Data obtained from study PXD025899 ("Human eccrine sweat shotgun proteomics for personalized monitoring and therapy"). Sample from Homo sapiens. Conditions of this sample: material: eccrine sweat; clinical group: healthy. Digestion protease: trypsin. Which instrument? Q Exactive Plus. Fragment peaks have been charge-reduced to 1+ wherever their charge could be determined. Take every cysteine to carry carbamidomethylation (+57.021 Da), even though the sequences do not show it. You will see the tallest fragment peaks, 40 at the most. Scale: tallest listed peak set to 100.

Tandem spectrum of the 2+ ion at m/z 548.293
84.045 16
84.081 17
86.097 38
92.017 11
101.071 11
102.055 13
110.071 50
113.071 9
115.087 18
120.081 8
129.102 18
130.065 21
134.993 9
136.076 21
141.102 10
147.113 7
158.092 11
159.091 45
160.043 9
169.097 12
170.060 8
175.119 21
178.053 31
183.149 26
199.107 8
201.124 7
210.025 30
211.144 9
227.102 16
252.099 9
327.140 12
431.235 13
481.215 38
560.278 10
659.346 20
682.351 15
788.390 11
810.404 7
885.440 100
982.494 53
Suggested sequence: LPPEVEAGQR (0.99)
PTMs: none; Calculated mass: 1094.5720 Da; Share of listed intensity explained: 44%; Bond coverage: 7 of 9; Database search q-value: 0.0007; From protein: Furin (FURIN, P09958); Location: 694-703; Residues the ladder does not order: A7-Q9
Fragment annotation:
| m/z | ion |
|---|---|
| 885.440 | y8 |
| 982.494 | y9 |
| 86.097 | immonium L/I |
| 183.149 | a2 |
| 175.119 | y1 |
| 659.346 | y6 |
| 84.045 | immonium E-H2O |
| 102.055 | immonium E |
| 431.235 | y4 |
| 158.092 | y1-NH3 |
| 101.071 | immonium Q |
| 788.390 | y7 |
| 560.278 | y5 |
| 211.144 | b2 |